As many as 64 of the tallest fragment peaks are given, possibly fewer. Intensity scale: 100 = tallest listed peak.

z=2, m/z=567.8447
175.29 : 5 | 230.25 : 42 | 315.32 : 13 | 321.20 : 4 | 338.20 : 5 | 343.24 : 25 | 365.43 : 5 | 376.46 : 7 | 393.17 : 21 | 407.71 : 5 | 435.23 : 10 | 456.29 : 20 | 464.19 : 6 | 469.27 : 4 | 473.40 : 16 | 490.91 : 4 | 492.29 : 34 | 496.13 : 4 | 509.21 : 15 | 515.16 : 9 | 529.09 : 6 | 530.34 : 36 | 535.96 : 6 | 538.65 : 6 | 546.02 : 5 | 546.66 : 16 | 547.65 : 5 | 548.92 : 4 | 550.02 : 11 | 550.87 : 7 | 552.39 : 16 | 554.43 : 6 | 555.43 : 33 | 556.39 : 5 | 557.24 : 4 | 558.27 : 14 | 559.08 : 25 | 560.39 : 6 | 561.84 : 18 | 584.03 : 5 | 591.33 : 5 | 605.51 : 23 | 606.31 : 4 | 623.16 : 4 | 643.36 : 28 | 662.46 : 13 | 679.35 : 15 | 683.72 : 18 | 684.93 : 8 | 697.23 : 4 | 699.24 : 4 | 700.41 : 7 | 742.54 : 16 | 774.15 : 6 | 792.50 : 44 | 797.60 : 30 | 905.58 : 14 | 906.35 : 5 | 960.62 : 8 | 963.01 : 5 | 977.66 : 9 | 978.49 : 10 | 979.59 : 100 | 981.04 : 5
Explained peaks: y2 +YR (338.20), y5 +VQN (679.35), y6 +L (792.50), b1 +[+229.1629]-L (343.24), b2 +L (456.29), b3 +V (555.43), b5 +QN (797.60), b6 +Y (960.62), y2-NH3 (321.20), y3-NH3 (435.23), a1 (315.32), precursor-H2O++ (559.08), b3 isotope (556.39)
Candidates, best first:
1. [+229.1629]-LLVQNYR 98%
Mods: a TMT 6/10/11-plex tag on the N-terminus
Elemental formula: C49[13C]4H88N13[15N]O13
Calculated mass: 1133.6760 Da
Precursor error: -1.0 ppm
Matched intensity: 27%
Bonds covered: 5 of 6
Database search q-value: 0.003
Species: Homo sapiens
Measured neutral mass: 1133.675 Da
Stretches of unproven order: Q4-N5

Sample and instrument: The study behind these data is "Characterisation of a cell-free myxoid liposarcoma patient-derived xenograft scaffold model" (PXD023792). Material from Homo sapiens was analysed. Proteins were digested with trypsin. The instrument was Orbitrap Fusion, and the fragmentation method was CID. The fragment scans are low resolution (about ±0.5 m/z).